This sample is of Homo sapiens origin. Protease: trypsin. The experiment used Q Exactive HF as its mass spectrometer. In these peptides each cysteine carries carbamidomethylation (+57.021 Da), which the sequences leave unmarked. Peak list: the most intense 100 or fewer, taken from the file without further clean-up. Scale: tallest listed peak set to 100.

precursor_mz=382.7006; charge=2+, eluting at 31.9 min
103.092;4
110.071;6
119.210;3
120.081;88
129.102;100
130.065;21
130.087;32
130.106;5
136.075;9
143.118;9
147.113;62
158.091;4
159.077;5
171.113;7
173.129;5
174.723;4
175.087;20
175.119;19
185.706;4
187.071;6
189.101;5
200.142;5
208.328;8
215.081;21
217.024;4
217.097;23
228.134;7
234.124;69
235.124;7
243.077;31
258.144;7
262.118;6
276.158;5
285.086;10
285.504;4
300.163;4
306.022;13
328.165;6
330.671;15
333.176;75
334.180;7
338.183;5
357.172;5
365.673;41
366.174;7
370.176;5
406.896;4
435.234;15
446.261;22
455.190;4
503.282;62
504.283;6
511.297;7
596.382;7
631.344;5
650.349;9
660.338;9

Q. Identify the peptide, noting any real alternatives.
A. NFGIGEK
Confidence in the match: firm, 99%

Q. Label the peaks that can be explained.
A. 129.102 -> y1-18 | 120.081 -> imm(F) | 333.176 -> y3 | 234.124 -> a2 | 503.282 -> y5 | 147.113 -> y1 | 130.087 -> y1-17 | 446.261 -> y4 | 143.118 -> internal GI-28 | 650.349 -> y6 | 228.134 -> internal GIG | 334.180 -> y3 M+1 | 171.113 -> internal GI | 258.144 -> y2-18 | 262.118 -> b2 | 504.283 -> y5 M+1 | 187.071 -> internal GE | 130.106 -> y1-18 M+1 | 276.158 -> y2 | 159.077 -> internal GE-28

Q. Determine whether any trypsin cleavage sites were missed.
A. Count: 0.

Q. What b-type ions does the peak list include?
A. b2.